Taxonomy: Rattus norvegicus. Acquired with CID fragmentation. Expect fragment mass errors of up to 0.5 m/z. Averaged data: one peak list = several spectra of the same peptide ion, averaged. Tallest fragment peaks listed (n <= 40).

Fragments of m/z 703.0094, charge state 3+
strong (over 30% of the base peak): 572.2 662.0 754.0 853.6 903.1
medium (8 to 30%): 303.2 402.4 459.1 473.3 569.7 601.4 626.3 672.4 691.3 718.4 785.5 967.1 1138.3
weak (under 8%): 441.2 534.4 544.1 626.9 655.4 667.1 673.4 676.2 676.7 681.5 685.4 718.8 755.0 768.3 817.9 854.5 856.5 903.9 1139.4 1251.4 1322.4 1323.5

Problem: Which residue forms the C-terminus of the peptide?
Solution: R = arginine.

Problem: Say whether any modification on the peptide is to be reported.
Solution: Modified: yes (cyclised carbamidomethylation on C1).

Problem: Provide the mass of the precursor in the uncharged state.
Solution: Take the m/z, subtract 1.00728, multiply what remains by 3, and you get 2106.006 Da.

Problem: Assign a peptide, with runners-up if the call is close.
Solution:
1. C(+39.99)THWAEGGQGALALAQAVQR (firm)

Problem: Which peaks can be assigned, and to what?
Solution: 303.2 [y2], 402.4 [y3], 473.3 [y4], 534.4 [b10²⁺], 569.7 [b11²⁺], 601.4 [y5], 626.3 [b12²⁺], 662.0 [b13²⁺], 672.4 [y6], 673.4 [y6+i], 718.4 [b14²⁺], 754.0 [b15²⁺], 768.3 [b6], 785.5 [y7], 817.9 [b16²⁺], 853.6 [b17²⁺], 856.5 [y8], 903.1 [b18²⁺], 967.1 [b19²⁺], 1251.4 [b12]

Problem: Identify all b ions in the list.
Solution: b6, b10, b11, b12, b13, b14, b15, b16, b17, b18 and b19.